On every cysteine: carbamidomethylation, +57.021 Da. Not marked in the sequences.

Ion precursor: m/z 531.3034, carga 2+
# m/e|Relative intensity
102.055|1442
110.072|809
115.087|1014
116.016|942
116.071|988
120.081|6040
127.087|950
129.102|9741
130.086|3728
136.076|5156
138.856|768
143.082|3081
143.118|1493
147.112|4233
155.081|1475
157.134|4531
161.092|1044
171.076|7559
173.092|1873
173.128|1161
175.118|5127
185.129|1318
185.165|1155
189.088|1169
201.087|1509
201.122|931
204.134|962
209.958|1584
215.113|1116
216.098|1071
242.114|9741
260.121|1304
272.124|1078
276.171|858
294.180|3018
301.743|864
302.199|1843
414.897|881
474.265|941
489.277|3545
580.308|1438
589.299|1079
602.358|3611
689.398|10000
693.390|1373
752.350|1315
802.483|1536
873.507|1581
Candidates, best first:
1) STALSLSAVGR (very high, 99%)
Elemental formula: C44H80N14O16; Share of listed intensity explained: 39%; Cleavages seen: 6 of 10; Protein's organism: Phaeodactylum tricornutum; Order not shown by the fragments: S1-T2, S7-G10
Peak assignments:
a2	161.092
b2-H2O	171.076
y1	175.118
b2	189.088
y2-NH3	215.113
b3-H2O	242.114
b3	260.121
y5	489.277
y6	602.358
y7	689.398
y8	802.483
y9	873.507

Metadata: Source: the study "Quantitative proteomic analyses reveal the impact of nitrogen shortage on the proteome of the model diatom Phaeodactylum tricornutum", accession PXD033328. Derived from Phaeodactylum tricornutum. Experimental condition: strain: Pt1 CCMP2561; material: cells; time: 7 days. The protease here was trypsin. Fragmentation: HCD; instrument: Q Exactive HF.